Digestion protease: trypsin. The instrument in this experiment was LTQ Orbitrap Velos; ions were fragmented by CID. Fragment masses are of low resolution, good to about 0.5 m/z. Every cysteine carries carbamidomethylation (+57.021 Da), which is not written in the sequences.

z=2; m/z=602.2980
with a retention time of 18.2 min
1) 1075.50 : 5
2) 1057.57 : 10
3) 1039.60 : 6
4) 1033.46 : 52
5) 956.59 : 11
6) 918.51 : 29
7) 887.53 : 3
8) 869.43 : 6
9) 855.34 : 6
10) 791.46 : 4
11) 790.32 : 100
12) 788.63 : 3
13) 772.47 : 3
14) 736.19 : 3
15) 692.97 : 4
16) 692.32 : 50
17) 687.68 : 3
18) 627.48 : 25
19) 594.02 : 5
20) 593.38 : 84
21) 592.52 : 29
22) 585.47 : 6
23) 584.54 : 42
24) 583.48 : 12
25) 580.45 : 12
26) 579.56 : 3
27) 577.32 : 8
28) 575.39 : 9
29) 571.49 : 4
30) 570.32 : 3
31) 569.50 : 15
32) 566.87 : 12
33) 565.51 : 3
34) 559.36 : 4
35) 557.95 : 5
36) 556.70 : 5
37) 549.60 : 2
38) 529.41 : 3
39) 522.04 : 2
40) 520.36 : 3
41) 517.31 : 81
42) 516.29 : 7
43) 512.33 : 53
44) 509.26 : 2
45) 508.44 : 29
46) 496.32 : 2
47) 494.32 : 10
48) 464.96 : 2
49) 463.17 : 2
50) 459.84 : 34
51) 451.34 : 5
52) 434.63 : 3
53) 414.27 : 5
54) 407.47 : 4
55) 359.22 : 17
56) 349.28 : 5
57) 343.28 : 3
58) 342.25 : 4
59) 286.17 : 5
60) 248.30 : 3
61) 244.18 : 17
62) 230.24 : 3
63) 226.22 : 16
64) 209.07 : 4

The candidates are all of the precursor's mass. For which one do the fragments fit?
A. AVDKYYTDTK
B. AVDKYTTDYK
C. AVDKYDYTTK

Answer: C

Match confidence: 99%
Peak labels:
230.24: y2-H2O
248.30: y2
286.17: b3
349.28: y3
414.27: b4
459.84: y7++
494.32: y4-H2O
508.44: y8-H2O++
512.33: y4
517.31: y8++
559.36: b5-H2O
566.87: y9++
577.32: b5
593.38: prec-H2O++
627.48: y5
692.32: b6
772.47: y6-H2O
790.32: y6
791.46: y6 M+1
855.34: b7
918.51: y7
956.59: b8
1033.46: y8
1039.60: b9-H2O
1057.57: b9